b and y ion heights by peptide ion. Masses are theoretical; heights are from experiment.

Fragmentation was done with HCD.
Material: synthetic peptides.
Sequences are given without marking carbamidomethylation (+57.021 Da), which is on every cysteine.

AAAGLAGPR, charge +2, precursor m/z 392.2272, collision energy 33
143.081	70	b2
175.119	9	y1
214.119	6	b3
257.161	3	y5++
271.140	9	b4
272.172	5	y2
329.193	38	y3
384.224	3	b5
400.230	90	y4
513.314	20	y5
570.336	86	y6
641.373	100	y7
712.410	11	y8

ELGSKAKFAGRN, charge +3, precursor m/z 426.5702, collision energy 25
243.134	4	b2
282.648	14	y5++
346.183	16	y3
346.696	1	y6++
382.214	4	y7++
417.220	31	y4
446.262	5	y8++
489.778	6	y9++
518.288	100	y10++
564.289	22	y5
573.325	2	b11++
574.830	12	y11++
586.320	1	b6
692.384	2	y6
763.421	3	y7

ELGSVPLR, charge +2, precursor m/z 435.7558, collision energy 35
175.119	34	y1
243.134	4	b2
288.203	5	y2
385.256	100	y3
484.324	20	y4
571.356	15	y5
628.378	94	y6
741.462	3	y7

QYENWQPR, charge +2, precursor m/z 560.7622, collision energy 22
175.119	8	y1
272.172	100	y2
292.129	16	b2
350.680	3	y5++
400.230	51	y3
415.201	5	y6++
421.172	5	b3
496.733	3	y7++
535.215	8	b4
586.310	30	y4
700.353	35	y5
721.294	5	b5
829.395	43	y6
849.353	3	b6
992.458	8	y7

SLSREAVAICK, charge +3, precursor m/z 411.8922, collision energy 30
147.113	14	y1
201.123	12	b2
307.143	71	y2
322.672	2	b6++
420.228	17	y3
473.761	2	y8++
491.265	36	y4
517.277	100	y9++
544.282	6	b10++
573.299	9	b5
573.819	12	y10++
590.333	8	y5
644.336	32	b6
661.370	2	y6
743.405	8	b7
790.413	2	y7
814.442	3	b8

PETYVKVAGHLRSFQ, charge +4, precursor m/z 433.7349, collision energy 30
147.076	100	y1
227.103	95	b2
263.145	4	y6+++
294.145	10	y2
328.150	90	b3
359.692	4	b6++
361.526	18	b10+++
381.552	8	y10+++
394.214	38	y6++
409.226	12	b7++
414.575	6	y11+++
422.725	83	y7++
444.745	6	b8++
451.254	20	b12+++
458.243	80	y8++
468.930	11	y12+++
473.256	4	b9++
480.265	35	b13+++
491.214	71	b4
502.612	25	y13+++
507.778	85	y9++
529.288	48	b14+++
537.278	64	y4
541.785	13	b10++
545.626	18	y14+++
571.825	95	y10++
590.282	36	b5
598.327	5	b11++
621.359	35	y11++
650.362	99	y5
702.891	25	y12++
718.377	6	b6
719.894	5	b13++
753.415	8	y13++
787.421	14	y6
844.442	23	y7
915.480	33	y8
1014.548	12	y9
1142.643	4	y10

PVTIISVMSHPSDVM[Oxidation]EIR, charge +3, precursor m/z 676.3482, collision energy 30
175.119	9	y1
197.128	71	b2
288.203	18	y2
298.176	51	b3
411.260	16	b4
481.734	13	y8++
524.344	4	b5
550.264	10	y9++
564.281	2	y4
593.780	6	y10++
611.376	2	b6
659.300	11	y11++
663.349	13	y5
708.834	11	y12++
752.350	41	y13++
778.376	2	y6
808.892	47	y14++
865.434	23	y15++
915.958	73	y16++
962.461	100	y8
965.492	11	y17++
1099.520	10	y9
1186.552	15	y10
1317.593	11	y11

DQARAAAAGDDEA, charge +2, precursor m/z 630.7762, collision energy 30
219.098	11	y2
244.093	30	b2
315.130	7	b3
334.124	8	y3
342.675	11	b7++
378.193	10	b8++
406.704	10	b9++
464.218	13	b10++
471.231	11	b4
506.173	6	y5
521.731	20	b11++
542.268	10	b5
577.210	12	y6
613.305	49	b6
648.247	6	y7
684.342	86	b7
755.379	100	b8
812.401	32	b9
927.428	53	b10
1017.460	9	y11
1042.455	75	b11

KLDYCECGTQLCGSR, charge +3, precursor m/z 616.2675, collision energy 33
175.119	10	y1
240.105	7	y4++
242.186	5	b2
262.151	4	y2
296.647	4	y5++
319.172	38	y3
340.657	2	b5++
357.213	12	b3
360.677	2	y6++
405.179	2	b6++
479.203	100	y4
485.194	2	b7++
519.726	1	y9++
520.277	14	b4
564.228	10	b9++
592.287	91	y5
628.258	2	b10++
680.307	18	b5
684.800	2	b11++
720.346	53	y6
809.350	27	b6
821.393	12	y7
878.415	25	y8
969.380	11	b7
1026.402	11	b8
1038.446	6	y9
1127.450	6	b9
1167.488	2	y10
1255.508	5	b10

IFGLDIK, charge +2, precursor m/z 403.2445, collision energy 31
147.113	29	y1
260.197	74	y2
261.160	12	b2
318.181	11	b3
346.703	2	y6++
375.224	18	y3
488.308	6	y4
545.329	100	y5
692.398	94	y6

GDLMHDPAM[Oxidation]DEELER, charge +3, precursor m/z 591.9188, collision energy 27
173.056	9	b2
175.119	17	y1
286.140	8	b3
304.162	20	y2
417.246	35	y3
419.182	24	b8++
469.200	30	y7++
492.699	37	b9++
546.288	68	y4
550.213	17	b10++
553.245	14	y9++
554.239	7	b5
614.734	8	b11++
669.266	30	b6
675.331	38	y5
679.288	15	y11++
744.808	26	y12++
790.358	100	y6
801.350	20	y13++
837.356	60	b8
937.393	27	y7
984.391	11	b9